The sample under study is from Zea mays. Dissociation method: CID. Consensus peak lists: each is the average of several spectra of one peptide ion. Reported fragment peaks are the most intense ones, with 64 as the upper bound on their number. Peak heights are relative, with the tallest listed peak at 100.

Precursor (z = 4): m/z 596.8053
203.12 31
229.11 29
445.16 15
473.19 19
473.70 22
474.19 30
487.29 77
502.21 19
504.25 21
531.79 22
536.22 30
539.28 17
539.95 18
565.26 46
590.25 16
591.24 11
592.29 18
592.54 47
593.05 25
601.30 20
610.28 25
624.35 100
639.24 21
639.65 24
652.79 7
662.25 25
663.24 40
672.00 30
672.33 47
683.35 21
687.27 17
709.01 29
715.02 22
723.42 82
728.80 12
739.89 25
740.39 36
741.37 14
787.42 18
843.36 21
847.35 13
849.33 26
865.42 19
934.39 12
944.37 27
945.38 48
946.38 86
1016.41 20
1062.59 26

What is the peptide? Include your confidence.
QLEPDWHIDTSPEIVHQLAR (99%)

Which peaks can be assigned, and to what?
229.11 [int. ID], 487.29 [y_4], 504.25 [y_17++++], 531.79 [y_9++], 536.22 [int. PDWH], 539.28 [y_14+++], 565.26 [b_5-H2O], 592.29 [parent-H2O++++], 592.54 [parent-NH3++++], 601.30 [y_15+++], 624.35 [y_5], 639.65 [y_16+++], 652.79 [b_11-H2O++], 672.00 [y_17+++], 672.33 [y_17+++ iso1], 683.35 [y_12++], 715.02 [y_18+++], 723.42 [y_6], 739.89 [y_13++], 740.39 [y_13++ iso1], 1062.59 [y_9]